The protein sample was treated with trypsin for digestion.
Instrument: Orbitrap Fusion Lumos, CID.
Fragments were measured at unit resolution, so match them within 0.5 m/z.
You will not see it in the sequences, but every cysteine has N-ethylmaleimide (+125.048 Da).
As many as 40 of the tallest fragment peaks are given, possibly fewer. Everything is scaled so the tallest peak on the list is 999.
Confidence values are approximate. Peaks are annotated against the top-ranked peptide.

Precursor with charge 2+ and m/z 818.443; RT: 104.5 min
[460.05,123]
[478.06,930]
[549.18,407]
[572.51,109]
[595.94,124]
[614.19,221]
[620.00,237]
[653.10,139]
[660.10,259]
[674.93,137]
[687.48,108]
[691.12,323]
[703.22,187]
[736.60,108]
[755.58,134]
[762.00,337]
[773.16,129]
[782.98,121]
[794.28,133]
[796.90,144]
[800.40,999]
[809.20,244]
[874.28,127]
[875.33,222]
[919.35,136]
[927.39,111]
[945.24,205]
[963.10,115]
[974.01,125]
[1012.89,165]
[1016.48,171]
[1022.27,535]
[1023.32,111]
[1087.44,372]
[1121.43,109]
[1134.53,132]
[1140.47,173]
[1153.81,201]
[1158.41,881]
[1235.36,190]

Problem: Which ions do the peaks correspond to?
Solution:
478.06	y4
549.18	y5
620.00	y6
691.12	y7
762.00	y8
875.33	y9
1022.27	y10
1121.43	y11
1235.36	y13
674.93	y14(2+)
614.19	b7
874.28	b9
945.24	b10
1016.48	b11
1087.44	b12
1158.41	b13
460.05	y4-18
927.39	b10-18
1140.47	b13-18
809.20	p-18(2+)
1023.32	y10 iso1

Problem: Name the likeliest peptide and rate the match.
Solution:
1. TDALGGVFIAAAAPSFK (99%)

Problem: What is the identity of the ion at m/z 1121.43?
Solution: Identity of m/z 1121.43: y11 - the last 11 residues (VFIAAAAPSFK), charge 1+.

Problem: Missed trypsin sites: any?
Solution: No site was missed.

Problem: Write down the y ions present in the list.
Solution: y4, y5, y6, y7, y8, y9, y10, y11, y13 and y14.